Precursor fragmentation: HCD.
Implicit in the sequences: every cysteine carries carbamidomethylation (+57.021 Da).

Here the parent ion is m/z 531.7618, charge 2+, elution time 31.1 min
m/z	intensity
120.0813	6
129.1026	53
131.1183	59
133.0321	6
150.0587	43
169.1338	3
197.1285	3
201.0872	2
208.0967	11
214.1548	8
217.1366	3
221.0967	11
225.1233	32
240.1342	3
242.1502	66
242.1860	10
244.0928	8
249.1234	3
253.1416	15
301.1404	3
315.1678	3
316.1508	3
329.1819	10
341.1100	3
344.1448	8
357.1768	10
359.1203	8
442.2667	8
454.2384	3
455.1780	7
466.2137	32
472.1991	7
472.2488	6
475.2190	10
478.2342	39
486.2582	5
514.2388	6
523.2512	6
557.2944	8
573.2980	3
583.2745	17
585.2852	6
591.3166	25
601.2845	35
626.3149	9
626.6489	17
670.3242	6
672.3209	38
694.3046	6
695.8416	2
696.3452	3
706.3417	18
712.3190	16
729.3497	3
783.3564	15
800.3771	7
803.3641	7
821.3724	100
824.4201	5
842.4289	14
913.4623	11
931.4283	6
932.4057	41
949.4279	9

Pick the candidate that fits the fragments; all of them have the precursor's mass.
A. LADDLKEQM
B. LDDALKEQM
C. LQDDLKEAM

Select C (LQDDLKEAM).

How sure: 0.99
Assignments: y7 at 821.3724, b2 at 242.1502, y1 at 150.0587, y8-NH3 at 932.4057, y4 at 478.2342, b2-NH3 at 225.1233, y8-H2O 2+ at 466.2137, y5 at 591.3166, y6 at 706.3417, b7 at 842.4289, b8 at 913.4623, y2 at 221.0967, a3 at 329.1819, b3 at 357.1768, internal LK at 242.1860, y8 2+ at 475.2190, y8 at 949.4279, internal LKEA at 442.2667, a2 at 214.1548, a5 at 557.2944, internal QDD at 359.1203, internal QD at 244.0928, internal DDL at 344.1448, b4 at 472.1991, b4-NH3 at 455.1780, y7-H2O at 803.3641, b5 at 585.2852, prec-NH3 2+ at 523.2512, y8-H2O at 931.4283, internal DLKE at 486.2582, b7-H2O at 824.4201, internal EA at 201.0872